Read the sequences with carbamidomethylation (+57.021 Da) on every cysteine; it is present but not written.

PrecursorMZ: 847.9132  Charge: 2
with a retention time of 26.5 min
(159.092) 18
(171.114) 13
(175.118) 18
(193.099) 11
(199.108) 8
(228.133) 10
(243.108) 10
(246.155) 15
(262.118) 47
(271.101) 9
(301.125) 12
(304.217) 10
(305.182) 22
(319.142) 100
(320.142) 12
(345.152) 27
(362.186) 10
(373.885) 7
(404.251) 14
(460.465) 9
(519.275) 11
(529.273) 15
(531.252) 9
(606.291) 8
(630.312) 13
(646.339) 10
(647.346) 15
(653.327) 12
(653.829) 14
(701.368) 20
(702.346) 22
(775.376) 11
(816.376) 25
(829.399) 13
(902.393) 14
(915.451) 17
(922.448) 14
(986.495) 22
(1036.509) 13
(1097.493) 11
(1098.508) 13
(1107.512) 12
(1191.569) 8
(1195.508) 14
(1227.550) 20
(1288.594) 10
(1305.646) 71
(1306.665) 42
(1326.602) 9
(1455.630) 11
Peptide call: FNGAPTANFQQDVGTK (confidence 0.99)
Modified residues: none
Chemical formula: C74H111N21O25
Monoisotopic mass: 1693.8060 Da
Intensity explained: 46%
Bond coverage: 9 of 15
Order not fixed by the main ion series: F1-N2, P5-A7, F9-Q10, G14-K16
Interpreted peaks:
- 305.182: y3
- 404.251: y4
- 519.275: y5
- 647.346: y6
- 922.448: y8
- 1036.509: y9
- 1305.646: y12
- 653.327: y12++
- 262.118: b2
- 319.142: b3
- 630.312: y6-NH3
- 1191.569: y11-NH3
- 1288.594: y12-NH3
- 301.125: b3-H2O
- 171.114: internal PT-CO
- 199.108: internal PT
- 243.108: internal NGA
- 653.829: y12++ isotope

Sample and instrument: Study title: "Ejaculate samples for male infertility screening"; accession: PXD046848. The sample was sourced from Homo sapiens. Conditions of this sample: material: whole ejaculate; clinical group: healthy normozoospermic fertile. Enzyme used for proteolysis: trypsin. MS instrument: Q Exactive HF.